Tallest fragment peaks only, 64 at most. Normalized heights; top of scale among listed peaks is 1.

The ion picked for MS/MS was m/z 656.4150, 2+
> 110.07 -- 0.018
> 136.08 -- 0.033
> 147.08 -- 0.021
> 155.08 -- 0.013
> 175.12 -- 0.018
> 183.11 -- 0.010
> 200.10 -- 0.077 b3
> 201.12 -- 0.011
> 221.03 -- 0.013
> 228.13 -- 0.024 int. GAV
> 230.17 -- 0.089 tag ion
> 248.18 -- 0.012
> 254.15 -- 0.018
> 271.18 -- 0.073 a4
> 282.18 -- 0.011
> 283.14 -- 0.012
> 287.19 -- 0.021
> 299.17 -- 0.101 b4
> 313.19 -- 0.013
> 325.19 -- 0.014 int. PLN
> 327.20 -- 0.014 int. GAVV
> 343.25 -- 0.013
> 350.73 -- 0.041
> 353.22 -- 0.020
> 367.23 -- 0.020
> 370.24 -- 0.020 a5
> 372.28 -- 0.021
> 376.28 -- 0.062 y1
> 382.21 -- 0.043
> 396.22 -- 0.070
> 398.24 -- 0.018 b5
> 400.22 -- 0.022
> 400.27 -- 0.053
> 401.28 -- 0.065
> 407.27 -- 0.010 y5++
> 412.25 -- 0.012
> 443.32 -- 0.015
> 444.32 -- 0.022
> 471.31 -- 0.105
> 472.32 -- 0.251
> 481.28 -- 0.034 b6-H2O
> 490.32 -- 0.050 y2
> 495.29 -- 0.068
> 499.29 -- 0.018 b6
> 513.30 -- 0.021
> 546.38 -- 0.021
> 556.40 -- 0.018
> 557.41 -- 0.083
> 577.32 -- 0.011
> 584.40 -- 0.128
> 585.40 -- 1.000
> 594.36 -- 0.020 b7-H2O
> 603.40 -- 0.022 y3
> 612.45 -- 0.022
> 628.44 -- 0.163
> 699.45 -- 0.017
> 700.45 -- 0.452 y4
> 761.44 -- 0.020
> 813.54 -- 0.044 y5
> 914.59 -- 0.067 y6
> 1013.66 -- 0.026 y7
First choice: AGAVVTLPLNK(+229.16) (0.99)
Modifications: a TMT 6/10/11-plex tag on K11
Explained intensity: 32%
Bonds covered: 8 of 10
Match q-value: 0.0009
Taxon: Oceanidesulfovibrio marinus
Neutral mass: 1310.815 Da

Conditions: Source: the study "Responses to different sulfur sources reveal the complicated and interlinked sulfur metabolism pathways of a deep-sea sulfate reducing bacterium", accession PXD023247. The sample comes from Oceanidesulfovibrio marinus. The sample: run type: fraction series; strain: CS1; material: cells. Digestion was done with trypsin. Recorded with HCD fragmentation (instrument: Q Exactive Plus).